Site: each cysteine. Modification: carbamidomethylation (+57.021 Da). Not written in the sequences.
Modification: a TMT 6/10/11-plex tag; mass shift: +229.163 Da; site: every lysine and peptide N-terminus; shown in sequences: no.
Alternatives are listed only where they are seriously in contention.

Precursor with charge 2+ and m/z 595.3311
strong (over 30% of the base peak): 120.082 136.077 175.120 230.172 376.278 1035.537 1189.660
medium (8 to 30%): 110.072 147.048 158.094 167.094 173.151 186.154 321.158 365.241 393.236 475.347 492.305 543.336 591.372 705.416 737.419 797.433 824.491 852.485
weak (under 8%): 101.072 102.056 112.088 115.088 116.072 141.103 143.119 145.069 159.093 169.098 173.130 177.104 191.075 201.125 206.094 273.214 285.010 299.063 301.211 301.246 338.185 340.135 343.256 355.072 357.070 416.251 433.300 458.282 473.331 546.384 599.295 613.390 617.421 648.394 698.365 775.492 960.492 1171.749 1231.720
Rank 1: YVVGGFYR (very strong)
Precursor error: -1.5 ppm; Intensity explained: 54%; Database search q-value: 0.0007; Source protein: Gamma-glutamate-cysteine ligase (gshA, Q0KEU8); Taxon: Cupriavidus necator
Peak labels: 112.088 Imm-R-NH3 | 120.082 Imm-F | 136.077 Imm-Y | 158.094 y1-NH3 | 175.120 y1 | 230.172 cleaved tag | 321.158 y2-NH3 | 338.185 y2 | 365.241 a1 | 393.236 b1 | 492.305 b2 | 591.372 b3 | 599.295 y5 | 648.394 b4 | 698.365 y6 | 705.416 b5 | 797.433 y7 | 824.491 a6 | 852.485 b6 | 1189.660 precursor

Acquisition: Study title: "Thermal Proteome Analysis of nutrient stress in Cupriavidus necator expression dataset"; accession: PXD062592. Sample from Cupriavidus necator H16. Recorded for this sample: strain: H16; material: cells. The protease used was trypsin. Instrument for these spectra: Q Exactive. The peak lists were processed by MaxQuant, which moves fragments of known charge to their 1+ m/z.